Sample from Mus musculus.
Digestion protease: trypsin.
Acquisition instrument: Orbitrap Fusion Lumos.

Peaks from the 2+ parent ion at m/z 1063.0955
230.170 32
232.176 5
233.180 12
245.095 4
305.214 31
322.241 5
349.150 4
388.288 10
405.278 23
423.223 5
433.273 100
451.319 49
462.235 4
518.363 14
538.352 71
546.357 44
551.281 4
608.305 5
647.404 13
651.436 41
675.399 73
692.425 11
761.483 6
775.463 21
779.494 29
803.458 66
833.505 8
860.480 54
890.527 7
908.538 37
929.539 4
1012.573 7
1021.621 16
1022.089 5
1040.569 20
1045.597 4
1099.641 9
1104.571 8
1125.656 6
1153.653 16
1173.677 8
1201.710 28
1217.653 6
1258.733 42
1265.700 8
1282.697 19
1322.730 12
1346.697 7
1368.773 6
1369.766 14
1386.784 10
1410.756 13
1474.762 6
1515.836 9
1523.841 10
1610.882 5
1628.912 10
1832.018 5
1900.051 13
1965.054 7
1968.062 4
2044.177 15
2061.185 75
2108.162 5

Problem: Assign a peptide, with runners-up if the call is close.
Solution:
* (+304.21)-QLEQGPM(+15.99)IEQLSK(+304.21), very strong

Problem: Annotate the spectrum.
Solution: [(245.10, "internal PM(+15.99)"), (305.21, "whole tag"), (405.28, "a1"), (433.27, "b1"), (451.32, "y1"), (518.36, "a2"), (538.35, "y2"), (546.36, "b2"), (647.40, "a3"), (651.44, "y3"), (675.40, "b3"), (761.48, "y4-H2O"), (775.46, "a4"), (779.49, "y4"), (803.46, "b4"), (860.48, "b5"), (890.53, "y5-H2O"), (908.54, "y5"), (1021.62, "y6"), (1040.57, "b7-CH4SO"), (1104.57, "b7"), (1153.65, "b8-CH4SO"), (1201.71, "y8-CH4SO"), (1217.65, "b8"), (1258.73, "y9-CH4SO"), (1265.70, "y8"), (1282.70, "b9-CH4SO"), (1322.73, "y9"), (1346.70, "b9"), (1386.78, "y10-CH4SO"), (1410.76, "b10-CH4SO"), (1474.76, "b10"), (1515.84, "y11-CH4SO"), (1523.84, "b11-CH4SO"), (1628.91, "y12-CH4SO")]

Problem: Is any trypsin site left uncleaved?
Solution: No.

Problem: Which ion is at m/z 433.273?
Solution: m/z 433.273 is due to b1, that is, the first residue (Q), charge 1+.